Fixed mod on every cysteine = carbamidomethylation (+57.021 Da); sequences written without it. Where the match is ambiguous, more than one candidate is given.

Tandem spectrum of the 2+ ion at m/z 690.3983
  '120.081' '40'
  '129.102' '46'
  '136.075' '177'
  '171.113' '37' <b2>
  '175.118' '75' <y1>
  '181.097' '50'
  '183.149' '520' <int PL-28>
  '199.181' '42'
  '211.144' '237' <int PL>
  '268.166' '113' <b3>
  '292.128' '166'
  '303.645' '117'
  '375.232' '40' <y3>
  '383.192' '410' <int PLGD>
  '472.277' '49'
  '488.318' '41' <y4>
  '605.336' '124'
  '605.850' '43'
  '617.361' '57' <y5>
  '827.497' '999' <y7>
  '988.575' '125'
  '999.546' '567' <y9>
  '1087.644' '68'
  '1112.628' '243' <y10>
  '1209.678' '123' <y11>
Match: VAPLGDPIEISLR [high, 99%]
PTMs: none; Elemental formula: C62H106N16O19; Calculated monoisotopic mass: 1378.7820 Da; Share of listed intensity explained: 77%; Protein: Ferrous iron transport protein A (IGS65_005110, A0AAX1JZL0); Organism: Streptococcus mutans; Observed mass: 1378.782 Da; Order not shown by the fragments: V1-A2, G5-D6, P7-I8, S11-L12

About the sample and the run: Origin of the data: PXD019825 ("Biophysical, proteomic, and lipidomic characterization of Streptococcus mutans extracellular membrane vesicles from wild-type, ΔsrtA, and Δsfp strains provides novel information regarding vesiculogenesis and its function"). Species sampled: Streptococcus mutans serotype C. Recorded for this sample: material: cytoplasmic membrane; medium: Terleckyj defined medium; genotype: sfp deletion. Peptides were generated by digestion with trypsin. The spectra were recorded on Q Exactive HF.